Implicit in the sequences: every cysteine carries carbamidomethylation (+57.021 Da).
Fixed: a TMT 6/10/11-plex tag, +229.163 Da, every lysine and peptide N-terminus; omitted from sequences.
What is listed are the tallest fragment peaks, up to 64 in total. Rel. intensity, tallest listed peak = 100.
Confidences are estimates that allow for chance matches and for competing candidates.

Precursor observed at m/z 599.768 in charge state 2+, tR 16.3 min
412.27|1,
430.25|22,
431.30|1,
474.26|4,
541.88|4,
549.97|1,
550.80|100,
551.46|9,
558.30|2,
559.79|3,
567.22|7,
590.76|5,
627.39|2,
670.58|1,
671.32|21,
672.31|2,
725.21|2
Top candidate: EDAGS[+79.9663]PSAR
How sure: 85%
Calculated monoisotopic mass: 1197.5230 Da; Bond coverage: 2 of 8; Source protein: non-specific serine/threonine protein kinase (Lmtk3, A0A3B2WCD2); Protein's organism: Mus musculus; Measured neutral mass: 1197.521 Da
Identified fragments: {"430.25": "y4", "431.30": "y4 iso1", "474.26": "b2", "550.80": "precursor-98^2", "590.76": "precursor-18^2", "627.39": "y7-98", "671.32": "b5-98", "672.31": "b5-98 iso1"}

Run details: Organism(s): Mus musculus. Proteins were digested with trypsin. Acquisition details: instrument Orbitrap Fusion, fragmentation CID. Low-resolution MS/MS; allow 0.5 m/z on fragment masses.